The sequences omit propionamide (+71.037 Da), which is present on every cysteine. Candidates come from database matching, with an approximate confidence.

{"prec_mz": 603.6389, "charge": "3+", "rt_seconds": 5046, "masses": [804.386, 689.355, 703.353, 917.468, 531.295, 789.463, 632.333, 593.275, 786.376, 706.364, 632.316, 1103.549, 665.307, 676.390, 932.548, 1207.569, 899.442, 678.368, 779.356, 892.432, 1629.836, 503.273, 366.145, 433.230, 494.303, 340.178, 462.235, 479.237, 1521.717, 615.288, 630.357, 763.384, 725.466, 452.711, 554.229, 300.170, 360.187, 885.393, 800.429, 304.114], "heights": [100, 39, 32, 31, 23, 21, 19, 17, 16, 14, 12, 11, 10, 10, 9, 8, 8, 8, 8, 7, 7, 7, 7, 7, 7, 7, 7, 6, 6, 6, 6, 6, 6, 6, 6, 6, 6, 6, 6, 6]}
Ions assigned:
300.170,int. IW
531.295,y5
593.275,b5
632.333,y6
678.368,a6
689.355,y7
706.364,b6
786.376,y8-H2O
804.386,y8
892.432,b7
899.442,y9-H2O
917.468,y9
1103.549,y10
1521.717,b14
Likeliest peptide: VQAMYIWIDGTGEGLR
Confidence: 0.99
PTMs: none | Molecular formula: C81H125N21O24S | Calculated mass: 1807.8927 Da | Mass error: +1.2 ppm | Matched intensity: 58% | Bonds covered: 8 of 15 | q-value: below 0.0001 | Source protein: Glutamine synthetase (GLUL, P15104) | Organism: Homo sapiens | Precursor neutral mass: 1807.895 Da | Order taken from the database: V1-Y5, G12-G14, L15-R16

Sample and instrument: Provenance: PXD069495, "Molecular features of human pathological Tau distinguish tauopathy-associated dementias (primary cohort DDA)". Biological source: Homo sapiens. Conditions of this sample: material: cerebral cortex; clinical group: Alzheimer disease; extract: sarkosyl-insoluble fraction. Digestion protease: trypsin. Instrument used: timsTOF Pro.